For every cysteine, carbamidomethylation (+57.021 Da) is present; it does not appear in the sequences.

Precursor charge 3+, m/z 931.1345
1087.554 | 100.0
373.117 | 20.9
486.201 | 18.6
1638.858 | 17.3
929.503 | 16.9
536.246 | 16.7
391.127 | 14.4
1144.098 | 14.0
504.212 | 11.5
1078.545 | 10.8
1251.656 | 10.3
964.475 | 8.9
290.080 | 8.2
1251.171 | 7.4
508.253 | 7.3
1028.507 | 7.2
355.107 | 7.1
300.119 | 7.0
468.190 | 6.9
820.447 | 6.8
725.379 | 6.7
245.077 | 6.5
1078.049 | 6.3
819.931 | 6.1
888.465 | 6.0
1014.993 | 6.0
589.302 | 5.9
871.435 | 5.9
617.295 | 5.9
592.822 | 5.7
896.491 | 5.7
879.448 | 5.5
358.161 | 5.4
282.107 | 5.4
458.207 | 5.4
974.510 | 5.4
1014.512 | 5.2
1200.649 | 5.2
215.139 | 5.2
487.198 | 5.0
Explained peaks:
  215.139 internal TL
  290.080 b2
  373.117 b3-H2O
  391.127 b3
  486.201 b4-H2O
  504.212 b4
  536.246 internal PETAH
  589.302 a5
  617.295 b5
  819.931 y15 2+
  879.448 y16-H2O 2+
  888.465 y16 2+
  896.491 y8
  974.510 y18 2+
  1078.545 y20-H2O 2+
  1087.554 y20 2+
  1144.098 y21 2+
  1200.649 y22 2+
  1251.171 y23 2+
  1638.858 y15
Likeliest peptide: ECTLLPETAHPDAAFQLTHAAQQLK selected as M+1 (90%)
PTMs: only the fixed ones | Molecular formula: C122H192N34O39S | Theoretical neutral mass: 2789.3807 Da | From protein: Integrator complex subunit 14 (INTS14, Q96SY0) | Location: 463-487 | Species: Homo sapiens | Measured neutral mass: 2790.382 Da (M+1 peak) | Order taken from the database: E1-C2, P6-E7, T8-A9, P11-L17, T18-K25

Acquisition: The sample originates from Homo sapiens. Recorded for this sample: strain: NB4; material: cells; medium: RPMI-1640; method: label-free nanoLC-MS/MS, Q Exactive, Top10 HCD. Peptides were generated by digestion with trypsin. Ions fragmented via HCD.